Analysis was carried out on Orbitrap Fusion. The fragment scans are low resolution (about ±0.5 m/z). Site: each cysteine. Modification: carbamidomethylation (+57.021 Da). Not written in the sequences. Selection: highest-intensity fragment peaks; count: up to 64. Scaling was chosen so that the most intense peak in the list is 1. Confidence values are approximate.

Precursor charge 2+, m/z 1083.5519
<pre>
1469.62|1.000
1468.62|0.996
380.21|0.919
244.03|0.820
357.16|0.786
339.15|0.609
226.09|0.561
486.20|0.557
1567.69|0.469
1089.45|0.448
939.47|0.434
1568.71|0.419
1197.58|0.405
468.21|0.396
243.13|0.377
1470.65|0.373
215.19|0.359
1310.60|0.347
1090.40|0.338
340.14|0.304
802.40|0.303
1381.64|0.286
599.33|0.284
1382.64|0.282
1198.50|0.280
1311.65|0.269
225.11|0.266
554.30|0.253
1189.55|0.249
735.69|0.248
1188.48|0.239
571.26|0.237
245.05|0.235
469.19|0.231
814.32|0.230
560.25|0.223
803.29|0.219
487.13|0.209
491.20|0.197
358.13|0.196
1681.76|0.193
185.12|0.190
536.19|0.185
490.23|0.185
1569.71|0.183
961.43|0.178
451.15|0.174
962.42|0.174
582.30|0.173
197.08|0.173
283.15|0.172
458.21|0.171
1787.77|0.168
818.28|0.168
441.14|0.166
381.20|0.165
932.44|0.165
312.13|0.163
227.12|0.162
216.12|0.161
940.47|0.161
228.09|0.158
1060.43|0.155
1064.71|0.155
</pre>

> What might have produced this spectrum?
ELNELVSAIEEHFFQPQK(+8.01)
Confidence in the match: firm, 99%
Competing matches: none close

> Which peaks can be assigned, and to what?
y2 +QK(+8.01) at 283.15, y3 +P at 380.21, y6 +FFQ at 802.40, y7 +H at 939.47, y9 +EE at 1197.58, y10 +I at 1310.60, y11 +A at 1381.64, y12 +S at 1468.62, y13 +V at 1567.69, b2 +EL at 243.13, b3 +N at 357.16, b4 +E at 486.20, b5 +L at 599.33, y4-H2O at 490.23, y4-NH3 at 491.20, b2-H2O at 225.11, b3-H2O at 339.15, b4-H2O at 468.21, b5-NH3 at 582.30, a2 at 215.19, a4 at 458.21, a5 at 571.26, b3 M+1 at 358.13, y3 M+1 at 381.20, b4 M+1 at 487.13, y7 M+1 at 940.47, y9 M+1 at 1198.50, y10 M+1 at 1311.65, y11 M+1 at 1382.64, y12 M+1 at 1469.62, y13 M+1 at 1568.71